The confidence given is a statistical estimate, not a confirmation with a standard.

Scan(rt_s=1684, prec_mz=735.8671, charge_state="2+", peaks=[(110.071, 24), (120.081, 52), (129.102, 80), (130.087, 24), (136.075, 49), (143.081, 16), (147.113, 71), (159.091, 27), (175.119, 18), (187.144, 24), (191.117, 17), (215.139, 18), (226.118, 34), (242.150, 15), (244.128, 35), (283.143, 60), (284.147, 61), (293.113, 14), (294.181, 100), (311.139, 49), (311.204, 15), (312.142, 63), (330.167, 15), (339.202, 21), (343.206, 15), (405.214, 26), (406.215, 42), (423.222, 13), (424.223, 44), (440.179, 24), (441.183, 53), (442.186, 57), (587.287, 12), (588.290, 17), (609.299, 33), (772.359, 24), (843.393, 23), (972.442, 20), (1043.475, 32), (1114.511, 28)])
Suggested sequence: AATLAAEAYGQGGYK
Probability: 0.99
Alternative assignments: none found
Mods: none; Share of listed intensity explained: 39%; Backbone bonds with an ion: 10 of 14; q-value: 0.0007; From protein: Uncharacterized protein (PCOR1329_LOCUS77282, A0ABN9XJ76); Measured neutral mass: 1469.720 Da; Stretches of unproven order: G10-Q11, G12-Y14
Identified fragments: 129.102 -> y1-H2O; 147.113 -> y1; 136.075 -> imm. Y; 424.223 -> y4; 244.128 -> b3; 226.118 -> b3-H2O; 609.299 -> y6; 1043.475 -> y10; 1114.511 -> y11; 772.359 -> y7; 130.087 -> y1-NH3; 843.393 -> y8; 339.202 -> b4-H2O; 972.442 -> y9; 143.081 -> b2

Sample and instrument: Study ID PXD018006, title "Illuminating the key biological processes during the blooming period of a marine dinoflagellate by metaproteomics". Derived from Prorocentrum donghaiense. Proteins were digested with trypsin. Mass spectrometer: Q Exactive HF. Fragmentation method: HCD.